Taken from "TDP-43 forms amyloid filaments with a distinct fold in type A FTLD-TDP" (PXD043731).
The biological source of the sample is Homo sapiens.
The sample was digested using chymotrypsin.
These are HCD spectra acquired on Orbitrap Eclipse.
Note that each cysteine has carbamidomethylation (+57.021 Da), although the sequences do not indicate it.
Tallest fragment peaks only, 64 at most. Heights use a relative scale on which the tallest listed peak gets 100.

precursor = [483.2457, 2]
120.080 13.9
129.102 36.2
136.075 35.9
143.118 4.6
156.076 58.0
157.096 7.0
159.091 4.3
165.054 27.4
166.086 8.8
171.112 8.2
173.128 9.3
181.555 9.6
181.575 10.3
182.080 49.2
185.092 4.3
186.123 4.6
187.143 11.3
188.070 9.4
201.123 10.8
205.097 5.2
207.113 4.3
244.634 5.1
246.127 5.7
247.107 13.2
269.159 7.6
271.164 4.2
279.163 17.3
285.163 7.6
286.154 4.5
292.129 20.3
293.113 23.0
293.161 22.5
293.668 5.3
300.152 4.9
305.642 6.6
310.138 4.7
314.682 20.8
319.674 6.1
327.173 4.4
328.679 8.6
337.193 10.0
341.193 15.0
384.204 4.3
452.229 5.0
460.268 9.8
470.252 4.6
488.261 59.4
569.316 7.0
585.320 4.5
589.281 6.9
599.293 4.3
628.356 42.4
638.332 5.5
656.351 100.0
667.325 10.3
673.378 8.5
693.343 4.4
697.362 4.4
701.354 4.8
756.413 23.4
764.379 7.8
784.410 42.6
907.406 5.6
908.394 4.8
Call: SPRFPAQY [firm, 99%]
Matched intensity: 56%
Bond coverage: 6 of 7
Protein: Superkiller complex protein 2 (SKIC2, Q15477)
Taxon: Homo sapiens
Precursor neutral mass: 964.477 Da
Peptide ends: one end was not made by the enzyme
Peak annotations:
120.080,immonium F
136.075,immonium Y
157.096,a2
182.080,y1
185.092,b2
244.634,b4^2
292.129,y2-H2O
293.113,y2-NH3
293.161,b5^2
310.138,y2
319.674,b6-H2O^2
328.679,b6^2
341.193,b3
460.268,a4
470.252,b4-H2O
488.261,b4
569.316,int PRFPA
628.356,a6
656.351,b6
756.413,a7
764.379,y6-NH3
784.410,b7